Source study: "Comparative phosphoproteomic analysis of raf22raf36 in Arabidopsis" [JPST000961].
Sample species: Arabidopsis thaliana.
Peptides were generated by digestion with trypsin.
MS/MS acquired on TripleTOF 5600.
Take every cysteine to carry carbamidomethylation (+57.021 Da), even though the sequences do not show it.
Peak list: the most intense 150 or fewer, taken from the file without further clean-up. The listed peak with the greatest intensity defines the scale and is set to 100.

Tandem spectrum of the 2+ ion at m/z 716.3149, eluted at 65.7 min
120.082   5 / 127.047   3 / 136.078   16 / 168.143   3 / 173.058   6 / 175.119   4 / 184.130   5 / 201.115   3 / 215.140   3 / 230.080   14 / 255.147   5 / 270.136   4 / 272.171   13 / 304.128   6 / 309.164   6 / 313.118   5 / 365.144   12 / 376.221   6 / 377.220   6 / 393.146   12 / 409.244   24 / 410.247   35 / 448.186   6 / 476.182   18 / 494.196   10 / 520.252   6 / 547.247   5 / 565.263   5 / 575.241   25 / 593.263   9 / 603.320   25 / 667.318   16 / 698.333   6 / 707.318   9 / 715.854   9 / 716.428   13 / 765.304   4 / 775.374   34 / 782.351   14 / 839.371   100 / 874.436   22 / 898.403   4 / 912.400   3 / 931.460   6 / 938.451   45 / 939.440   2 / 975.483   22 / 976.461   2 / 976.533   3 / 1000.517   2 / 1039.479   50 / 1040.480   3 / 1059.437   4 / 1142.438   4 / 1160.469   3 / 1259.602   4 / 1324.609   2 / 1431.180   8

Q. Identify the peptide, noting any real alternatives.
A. N(+0.98)GGYTVGDFM(+15.99)TPR [high]

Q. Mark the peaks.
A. 120.082 = immonium F, 136.078 = immonium Y, 173.058 = b2, 175.119 = y1, 230.080 = b3, 255.147 = y2-NH3, 272.171 = y2, 365.144 = a4, 393.146 = b4, 476.182 = b5-H2O, 494.196 = b5, 520.252 = y4, 565.263 = a6, 575.241 = b6-H2O, 593.263 = b6, 667.318 = y5, 707.318 = precursor-H2O++, 765.304 = b8, 775.374 = y7-CH4SO, 782.351 = y6, 839.371 = y7, 938.451 = y8, 1039.479 = y9, 1040.480 = y9 13C, 1142.438 = b11-H2O, 1160.469 = b11

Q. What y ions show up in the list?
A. y1, y2, y4, y5, y6, y7, y8 and y9.

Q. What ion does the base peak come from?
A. m/z 839.371 is y7: the last 7 residues (GDFMTPR), charge 1+.

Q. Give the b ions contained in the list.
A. b2, b3, b4, b5, b6, b8 and b11.